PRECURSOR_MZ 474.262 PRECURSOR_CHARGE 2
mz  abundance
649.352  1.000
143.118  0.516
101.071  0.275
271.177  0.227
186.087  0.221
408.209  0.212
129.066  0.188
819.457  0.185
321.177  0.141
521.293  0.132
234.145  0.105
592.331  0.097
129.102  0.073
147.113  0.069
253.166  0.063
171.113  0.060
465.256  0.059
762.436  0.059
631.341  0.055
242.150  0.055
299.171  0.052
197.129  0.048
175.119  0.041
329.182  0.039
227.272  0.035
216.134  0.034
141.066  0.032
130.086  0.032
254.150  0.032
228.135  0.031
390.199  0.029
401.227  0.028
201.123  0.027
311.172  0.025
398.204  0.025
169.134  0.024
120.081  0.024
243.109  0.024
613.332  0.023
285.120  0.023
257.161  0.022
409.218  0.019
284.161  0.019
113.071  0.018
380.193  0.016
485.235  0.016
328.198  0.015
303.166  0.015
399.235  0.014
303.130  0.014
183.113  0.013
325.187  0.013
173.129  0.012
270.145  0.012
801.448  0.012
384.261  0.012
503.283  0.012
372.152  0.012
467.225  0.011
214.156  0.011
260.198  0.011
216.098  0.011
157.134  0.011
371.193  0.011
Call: GAGIGALSSSK, probability 99%
Modified residues: none
Intensity explained: 86%
Neutral mass: 946.509 Da
Fragment ions: y7 649.35 | int(GI-CO) 143.12 | a2 101.07 | a4 271.18 | b3 186.09 | y4 408.21 | b2 129.07 | y9 819.46 | y3 321.18 | y5 521.29 | y2 234.15 | y6 592.33 | y1-H2O 129.10 | y1 147.11 | int(GI) 171.11 | precursor-H2O++ 465.26 | y8 762.44 | y7-H2O 631.34 | int(AGI) 242.15 | b4 299.17 | int(GALS) 329.18 | y2-H2O 216.13 | y1-NH3 130.09 | int(GIG) 228.14 | y4-H2O 390.20 | y9-H2O++ 401.23 | int(LS) 201.12 | b6-H2O 409.22 | y3-H2O 303.17 | int(LS-H2O) 183.11 | int(LS-CO) 173.13 | y9-H2O 801.45 | y5-H2O 503.28

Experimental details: The proteins underwent trypsin digestion. For these spectra the fragmentation method was HCD.